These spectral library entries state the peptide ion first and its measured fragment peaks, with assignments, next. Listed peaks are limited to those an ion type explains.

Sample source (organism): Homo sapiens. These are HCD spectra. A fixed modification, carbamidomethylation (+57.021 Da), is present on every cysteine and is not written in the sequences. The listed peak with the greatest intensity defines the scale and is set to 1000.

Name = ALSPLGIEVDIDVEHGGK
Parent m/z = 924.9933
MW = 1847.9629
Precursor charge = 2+
"peak_mz","Abund","Annotation"
"110.07","52","H immonium"
"129.10","59","y1-H2O+"
"130.09","38","y1-NH3+"
"147.11","78","y1+"
"157.10","40","int. SP-CO"
"157.13","115","a2+"
"183.15","154","int. PL-CO"
"185.09","71","int. SP"
"185.13","195","b2+"
"201.12","44","int. LS"
"211.14","115","int. PL"
"244.17","54","a3+"
"261.16","135","y3+"
"268.16","145","int. PLG"
"272.16","143","b3+"
"280.17","57","int. LSP-H2O"
"298.18","75","int. LSP"
"351.20","40","b4-H2O+"
"355.20","84","int. SPLG"
"369.21","48","b4+"
"381.25","120","int. PLGI"
"398.21","192","y4+"
"454.30","54","a5+"
"482.30","75","b5+"
"510.29","98","int. PLGIE"
"521.31","49","b6-H2O+"
"527.26","110","y5+"
"539.32","159","b6+"
"609.36","51","int. PLGIEV"
"624.41","42","a7+"
"626.33","134","y6+"
"634.39","60","b7-H2O+"
"652.40","113","b7+"
"684.34","125","y13++"
"740.89","40","y14++"
"741.35","162","y7+"
"780.40","81","y15-H2O++"
"781.44","46","b8+"
"789.41","1000","y15++"
"823.92","84","y16-H2O++"
"832.93","356","y16++"
"854.43","166","y8+"
"880.52","37","b9+"
"915.99","51","parent-H2O++"
"969.46","283","y9+"
"1068.53","248","y10+"
"1179.56","82","y11-H2O+"
"1197.57","506","y11+"
"1310.66","141","y12+"
"1367.68","313","y13+"
"1480.77","60","y14+"
"1577.82","84","y15+"
Estimated confidence: 90%

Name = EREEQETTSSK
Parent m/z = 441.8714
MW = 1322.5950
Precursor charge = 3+
"peak_mz","Abund","Annotation"
"101.07","301","Q immonium"
"102.06","732","a1+"
"129.10","379","y1-H2O+"
"130.09","160","y1-NH3+"
"147.11","296","y1+"
"211.62","90","y4++"
"216.13","86","y2-H2O+"
"234.14","336","y2+"
"268.14","91","b2-H2O+"
"286.15","71","b2+"
"321.18","596","y3+"
"336.65","78","b5++"
"397.18","164","b3-H2O+"
"422.22","771","y4+"
"435.87","104","parent-H2O+++"
"505.26","72","y5-H2O+"
"516.24","97","a4+"
"523.27","1000","y5+"
"526.23","287","b4-H2O+"
"543.25","240","int. REEQ"
"544.24","540","b4+"
"634.30","231","y6-H2O+"
"652.31","459","y6+"
"654.28","168","b5-H2O+"
"672.29","446","b5+"
"801.34","172","b6+"
Estimated confidence: 99%

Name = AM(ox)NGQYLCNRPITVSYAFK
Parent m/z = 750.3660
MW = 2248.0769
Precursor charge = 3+
"peak_mz","Abund","Annotation"
"101.07","258","Q immonium"
"120.08","963","F immonium"
"129.10","872","y1-H2O+"
"130.09","627","y1-NH3+"
"136.08","985","Y immonium"
"147.11","852","y1+"
"155.08","458","b2-CH4SO+"
"172.07","90","int. NG"
"186.09","109","int. GQ"
"201.12","101","int. TV"
"219.08","630","b2+"
"223.11","90","int. SY-CO"
"235.11","90","int. YA"
"251.10","181","int. SY"
"262.09","81","int. M(ox)N"
"269.12","211","b3-CH4SO+"
"276.17","134","y2-H2O+"
"294.18","1000","y2+"
"300.13","254","int. NGQ"
"319.11","112","int. M(ox)NG"
"322.14","156","int. SYA"
"326.15","111","b4-CH4SO+"
"333.12","91","b3+"
"365.22","391","y3+"
"463.19","76","int. NGQY"
"528.28","135","y4+"
"544.27","77","int. LCNR"
"615.31","206","y5+"
"728.38","203","y12++"
"728.88","244","y12++ isotope"
"784.92","191","y13++"
"815.43","117","y7+"
"866.45","176","y14++"
"930.47","85","y15++"
"1016.01","172","y17++"
"1025.57","155","y9+"
"1438.70","103","y12-NH3+"
Estimated confidence: 99%